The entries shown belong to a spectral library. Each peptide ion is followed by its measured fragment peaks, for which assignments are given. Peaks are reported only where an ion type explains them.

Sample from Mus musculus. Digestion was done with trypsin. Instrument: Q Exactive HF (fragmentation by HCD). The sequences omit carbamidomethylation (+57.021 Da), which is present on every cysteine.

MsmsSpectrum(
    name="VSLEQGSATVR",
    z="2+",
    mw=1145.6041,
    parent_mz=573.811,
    peaks={590.327: (100, "y6"), 718.385: (100, "y7"), 847.428: (85, "y8"), 173.129: (58, "int(SL-CO)"), 175.119: (51, "y1"), 201.124: (48, "int(SL)"), 1047.546: (26, "y10"), 960.513: (25, "y9"), 187.108: (25, "b2"), 215.139: (25, "int(LE-CO)"), 282.181: (25, "b3-H2O"), 243.134: (22, "int(LE)"), 533.305: (21, "y5"), 159.113: (21, "a2"), 829.416: (19, "y8-H2O"), 446.274: (18, "y4"), 240.098: (18, "int(EQ-H2O)"), 375.236: (14, "y3"), 169.098: (12, "b2-H2O"), 183.113: (10, "int(SL-H2O)"), 700.376: (9, "y7-H2O"), 330.166: (8, "int(SLE)"), 258.109: (8, "int(EQ)"), 274.188: (8, "y2"), 830.408: (6, "y8-NH3"), 401.240: (6, "a4"), 257.161: (6, "y2-NH3"), 158.093: (6, "y1-NH3"), 429.233: (4, "b4"), 358.209: (4, "y3-NH3"), 216.098: (3, "int(GSA)")}
)
Confidence: 0.99

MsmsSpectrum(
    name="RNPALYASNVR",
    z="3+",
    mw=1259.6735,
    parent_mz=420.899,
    peaks={136.076: (100, "immonium Y"), 439.242: (49, "b4"), 271.152: (48, "b2"), 546.300: (46, "y5"), 552.326: (44, "b5"), 175.119: (37, "y1"), 475.263: (35, "y4"), 524.331: (33, "a5"), 709.364: (28, "y6"), 411.247: (23, "a4"), 141.102: (10, "int(PA-CO)"), 822.446: (9, "y7"), 207.113: (9, "int(YA-CO)"), 257.161: (8, "y2-NH3"), 158.093: (8, "y1-NH3"), 715.389: (7, "b6"), 687.394: (7, "a6"), 388.230: (7, "y3"), 184.108: (6, "int(NP-CO)"), 157.109: (6, "y1-H2O"), 169.097: (5, "int(PA)"), 254.125: (5, "b2-NH3"), 528.290: (4, "y5-H2O"), 371.204: (4, "y3-NH3"), 273.120: (4, "int(ASN)"), 235.108: (4, "int(YA)"), 212.103: (4, "int(NP)"), 202.083: (4, "int(SN)"), 255.109: (3, "int(ASN-H2O)"), 159.077: (3, "int(AS)"), 322.140: (3, "int(YAS)"), 112.088: (3, "immonium R-NH3")}
)
Confidence: 0.99

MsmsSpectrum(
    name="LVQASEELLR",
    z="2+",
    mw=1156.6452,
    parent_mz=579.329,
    peaks={175.119: (100, "y1"), 185.165: (31, "a2"), 158.093: (29, "y1-NH3"), 817.443: (29, "y7"), 746.405: (25, "y6"), 945.502: (25, "y8"), 530.331: (15, "y4"), 928.475: (12, "y8-NH3"), 271.177: (10, "y2-NH3"), 401.288: (9, "y3"), 213.160: (8, "b2"), 288.203: (8, "y2"), 112.087: (8, "immonium R-NH3"), 927.489: (7, "y8-H2O"), 464.249: (7, "y8-H2O++"), 659.374: (6, "y5"), 514.278: (6, "y9-NH3++"), 346.124: (5, "int(SEE)"), 341.219: (5, "b3")}
)
Confidence: 0.99